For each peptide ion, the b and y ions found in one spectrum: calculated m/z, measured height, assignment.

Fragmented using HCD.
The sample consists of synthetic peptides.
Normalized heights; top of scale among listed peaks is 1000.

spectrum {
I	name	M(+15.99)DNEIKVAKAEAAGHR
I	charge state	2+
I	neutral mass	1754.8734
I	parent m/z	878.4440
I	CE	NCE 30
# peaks
175.119[312] <y1> / 263.070[125] <b2> / 369.199[125] <y3> / 377.113[125] <b3> / 440.236[62] <y4>
506.155[688] <b4> / 511.274[250] <y5> / 569.328[188] <y11++> / 619.239[250] <b5> / 625.870[188] <y12++>
640.316[188] <y6> / 711.353[438] <y7> / 747.413[500] <y14++> / 839.448[500] <y8> / 910.485[1000] <y9>
917.440[125] <b8> / 1009.554[688] <y10> / 1137.649[625] <y11> / 1250.733[125] <y12>
}

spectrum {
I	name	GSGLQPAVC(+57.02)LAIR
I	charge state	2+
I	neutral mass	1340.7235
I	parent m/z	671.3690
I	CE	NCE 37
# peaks
175.119[120] <y1> / 202.082[40] <b3> / 288.203[60] <y2> / 315.166[60] <b4> / 359.240[30] <y3>
450.260[30] <y8++> / 472.324[30] <y4> / 540.278[10] <b6> / 632.355[80] <y5> / 731.423[60] <y6>
802.460[80] <y7> / 899.513[1000] <y8> / 1027.572[110] <y9>
}

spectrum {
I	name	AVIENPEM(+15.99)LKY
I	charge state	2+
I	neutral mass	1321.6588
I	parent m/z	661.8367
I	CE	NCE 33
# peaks
171.113[830] <b2> / 182.081[110] <y1> / 284.197[300] <b3> / 310.176[310] <y2> / 398.699[130] <y6++>
413.239[120] <b4> / 423.260[50] <y3> / 455.721[30] <y7++> / 520.242[20] <y8++> / 527.282[40] <b5>
570.296[200] <y4> / 571.300[40] <b10++> / 576.784[20] <y9++> / 699.338[70] <y5> / 796.391[1000] <y6>
910.434[600] <y7> / 1039.476[450] <y8> / 1152.561[230] <y9>
}

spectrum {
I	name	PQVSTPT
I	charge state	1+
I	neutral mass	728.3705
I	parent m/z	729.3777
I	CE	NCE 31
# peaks
217.118[180] <y2> / 226.119[1000] <b2> / 318.166[40] <y3> / 325.187[640] <b3> / 412.219[140] <b4>
513.267[150] <b5>
}

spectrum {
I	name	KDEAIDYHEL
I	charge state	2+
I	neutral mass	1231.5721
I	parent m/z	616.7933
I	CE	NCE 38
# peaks
132.102[355] <y1> / 244.129[581] <b2> / 261.145[65] <y2> / 373.172[97] <b3> / 398.203[1000] <y3>
444.209[161] <b4> / 486.725[161] <b8++> / 551.246[65] <b9++> / 557.293[258] <b5> / 561.267[290] <y4>
672.320[387] <b6> / 676.294[226] <y5> / 789.378[129] <y6> / 835.383[452] <b7> / 860.415[97] <y7>
972.442[65] <b8> / 1104.484[97] <y9>
}

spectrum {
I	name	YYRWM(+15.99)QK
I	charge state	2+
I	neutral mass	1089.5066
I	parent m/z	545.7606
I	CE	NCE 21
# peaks
147.113[950] <y1> / 275.171[450] <y2> / 327.134[250] <b2> / 464.229[400] <y6++> / 472.708[450] <b6++>
483.235[350] <b3> / 608.286[250] <y4> / 764.387[400] <y5> / 816.350[950] <b5> / 944.408[1000] <b6>
}

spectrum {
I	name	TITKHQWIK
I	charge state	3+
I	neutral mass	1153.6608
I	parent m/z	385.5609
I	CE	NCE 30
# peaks
147.113[630] <y1> / 215.139[210] <b2> / 260.197[180] <y2> / 356.200[390] <y5++> / 420.248[210] <y6++>
446.276[280] <y3> / 448.243[20] <b7++> / 470.772[820] <y7++> / 527.314[160] <y8++> / 574.335[290] <y4>
709.399[20] <b6> / 711.394[1000] <y5> / 839.489[80] <y6> / 940.536[70] <y7>
}

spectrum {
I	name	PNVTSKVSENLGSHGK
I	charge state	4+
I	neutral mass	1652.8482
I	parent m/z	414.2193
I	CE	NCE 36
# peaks
147.113[210] <y1> / 204.134[310] <y2> / 212.103[950] <b2> / 214.616[20] <y4++> / 243.127[30] <y5++>
311.171[290] <b3> / 341.193[490] <y3> / 407.227[20] <b8++> / 412.219[160] <b4> / 428.225[210] <y4>
464.728[20] <y9++> / 471.748[20] <b9++> / 485.247[1000] <y5> / 499.251[70] <b5> / 578.309[20] <y11++>
598.331[270] <y6> / 627.346[80] <b6> / 712.374[170] <y7> / 841.416[30] <y8> / 928.448[190] <y9>
1027.517[110] <y10>
}

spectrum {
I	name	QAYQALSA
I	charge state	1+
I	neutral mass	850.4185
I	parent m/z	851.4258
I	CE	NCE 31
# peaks
177.087[60] <y2> / 200.103[330] <b2> / 290.171[40] <y3> / 363.166[1000] <b3> / 489.267[30] <y5>
491.225[190] <b4> / 562.262[260] <b5> / 652.330[30] <y6> / 675.346[90] <b6> / 762.378[40] <b7>
}

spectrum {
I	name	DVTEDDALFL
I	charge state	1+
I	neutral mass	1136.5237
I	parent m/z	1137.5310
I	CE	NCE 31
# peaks
215.103[310] <b2> / 279.170[220] <y2> / 316.150[410] <b3> / 445.193[340] <b4> / 560.220[340] <b5>
675.247[430] <b6> / 746.284[1000] <b7> / 859.368[230] <b8>
}